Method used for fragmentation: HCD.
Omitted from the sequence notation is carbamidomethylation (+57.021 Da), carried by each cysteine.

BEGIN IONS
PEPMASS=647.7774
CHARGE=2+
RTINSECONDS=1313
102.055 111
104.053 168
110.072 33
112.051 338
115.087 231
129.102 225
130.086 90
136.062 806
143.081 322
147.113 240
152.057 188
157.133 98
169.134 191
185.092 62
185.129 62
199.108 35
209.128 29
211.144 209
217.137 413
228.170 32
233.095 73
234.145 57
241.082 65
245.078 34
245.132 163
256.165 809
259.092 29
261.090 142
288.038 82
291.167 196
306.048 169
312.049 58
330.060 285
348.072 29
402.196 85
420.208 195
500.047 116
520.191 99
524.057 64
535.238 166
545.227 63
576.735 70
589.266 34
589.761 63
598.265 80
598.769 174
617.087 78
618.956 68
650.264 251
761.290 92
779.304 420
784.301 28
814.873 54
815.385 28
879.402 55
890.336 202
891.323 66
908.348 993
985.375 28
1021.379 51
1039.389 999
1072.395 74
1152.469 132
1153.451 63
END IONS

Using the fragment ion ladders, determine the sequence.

The precursor appears at m/z 647.7774 with charge 2+; its neutral mass is 1293.540 Da.

The y series goes from the C-terminus, and its starting value is water plus a proton (19.018):
y1 147.113: +128.095 = K
y2 234.145: +87.032 = S
y3 291.167: +57.022 = G
y4 420.208: +129.041 = E
y5 535.238: +115.030 = D
y6 650.264: +115.026 = D
y7 779.304: +129.040 = E
y8 908.348: +129.044 = E
y9 1039.389: +131.041 = M
y10 1152.469: +113.080 = L/I
Last y ion to whole peptide (MH+): 142.08 = maybe A + A

b ladder, starting at 1.007 for a proton, read from the N-terminus:
b2 143.081: +142.074 = maybe A + A
b3 256.165: +113.084 = L/I

Combined: {142.074}LMEEDDEGSK. These steps give only the mass of each gap. Each L may be isoleucine.

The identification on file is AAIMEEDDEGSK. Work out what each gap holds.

The gap of 142.074 is AA, calculated 142.074.
Peptide mass: 1293.539 Da (calculated).

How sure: 0.99
Assignments: y9 (1039.389) | y8 (908.348) | b3 (256.165) | y7 (779.304) | int IM-CO (217.137) | b2 (143.081) | y6 (650.264) | y1 (147.113) | a2 (115.087) | y1-H2O (129.102) | y8-H2O (890.336) | y3 (291.167) | y4 (420.208) | imm. M (104.053) | y5 (535.238) | int IM (245.132) | int ME (261.090) | y10 (1152.469) | imm. E (102.055) | int AI-CO (157.133) | y7-H2O (761.290) | y1-NH3 (130.086) | y4-H2O (402.196) | int ME-CO (233.095) | y10++ (576.735) | y8-NH3 (891.323) | int EE-H2O (241.082) | int AI (185.129) | y2 (234.145) | y9-H2O (1021.379) | int ED (245.078) | a3 (228.170) | int EE (259.092)